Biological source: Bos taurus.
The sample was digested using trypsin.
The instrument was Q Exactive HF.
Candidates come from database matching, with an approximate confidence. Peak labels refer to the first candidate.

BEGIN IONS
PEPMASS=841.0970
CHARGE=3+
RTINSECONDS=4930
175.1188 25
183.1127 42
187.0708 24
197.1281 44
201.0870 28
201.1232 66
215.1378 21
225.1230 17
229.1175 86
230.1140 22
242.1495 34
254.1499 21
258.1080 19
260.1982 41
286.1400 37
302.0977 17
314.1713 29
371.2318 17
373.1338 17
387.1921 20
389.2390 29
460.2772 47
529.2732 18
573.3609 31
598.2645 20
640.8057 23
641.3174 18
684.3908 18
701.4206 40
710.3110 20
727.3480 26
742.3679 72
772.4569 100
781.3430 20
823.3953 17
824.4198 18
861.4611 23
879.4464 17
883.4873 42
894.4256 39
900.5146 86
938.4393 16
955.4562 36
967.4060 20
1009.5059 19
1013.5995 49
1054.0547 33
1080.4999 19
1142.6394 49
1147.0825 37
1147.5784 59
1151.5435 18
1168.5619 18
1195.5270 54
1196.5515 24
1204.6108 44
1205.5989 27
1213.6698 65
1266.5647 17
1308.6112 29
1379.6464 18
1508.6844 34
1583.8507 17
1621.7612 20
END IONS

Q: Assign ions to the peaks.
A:
y2	260.20
y3	389.24
y4	460.28
y5	573.36
y6	701.42
y7	772.46
y8	900.51
y9	1013.60
y10	1142.64
y11	1213.67
y14	1583.85
y19++	1054.05
y21++	1147.08
y22++	1204.61
b2	229.12
b3	286.14
b11	1195.53
b11++	598.26
b12	1308.61
b13	1379.65
b14	1508.68
b15	1621.76
y3-H2O	371.23
y6-NH3	684.39
y8-NH3	883.49
a2	201.12
internal-GE	187.07
internal-EA	201.09
internal-EQ-CO	230.11
internal-QI	242.15
internal-EQ	258.11
internal-DGE	302.10
internal-IAE	314.17
internal-DGEA	373.13
y21++ isotope	1147.58

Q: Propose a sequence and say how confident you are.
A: LDGEASDLHEQIAELQAQIAELK
Match confidence: 99%

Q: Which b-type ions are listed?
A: b2, b3, b11, b12, b13, b14 and b15.

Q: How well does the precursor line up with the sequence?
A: -0.6 ppm, based on a calculated m/z of 841.0975.